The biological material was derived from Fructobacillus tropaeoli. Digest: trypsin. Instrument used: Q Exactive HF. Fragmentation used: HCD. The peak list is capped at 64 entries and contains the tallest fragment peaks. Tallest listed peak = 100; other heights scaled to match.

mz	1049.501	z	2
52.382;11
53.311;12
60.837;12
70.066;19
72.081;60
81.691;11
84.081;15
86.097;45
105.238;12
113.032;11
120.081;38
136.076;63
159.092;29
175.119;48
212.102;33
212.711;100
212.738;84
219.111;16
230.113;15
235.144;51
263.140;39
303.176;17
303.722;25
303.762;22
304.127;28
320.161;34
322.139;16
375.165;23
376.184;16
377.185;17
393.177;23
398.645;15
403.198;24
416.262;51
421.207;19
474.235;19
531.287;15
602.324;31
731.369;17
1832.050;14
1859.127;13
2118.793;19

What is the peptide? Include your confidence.
* VYGTAFWNAEDLEADLQR	confident

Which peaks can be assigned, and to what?
72.08 immonium V, 86.10 immonium L/I, 120.08 immonium F, 136.08 immonium Y, 159.09 immonium W, 175.12 y1, 212.10 internal GTA-H2O, 219.11 internal AF, 230.11 internal GTA, 235.14 a2, 263.14 b2, 303.18 y2, 304.13 internal YGT-H2O, 320.16 b3, 322.14 internal YGT, 377.19 internal GTAF, 393.18 internal YGTA, 403.20 b4-H2O, 416.26 y3, 421.21 b4, 474.24 b5-H2O, 531.29 y4, 602.32 y5, 731.37 y6

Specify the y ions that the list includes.
y1, y2, y3, y4, y5 and y6.

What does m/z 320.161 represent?
The signal at m/z 320.161 is annotated b3: the first 3 residues (VYG), charge 1+.

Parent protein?
Threonine--tRNA ligase (thrS, A0A3F3GWV5), residues 221 to 238.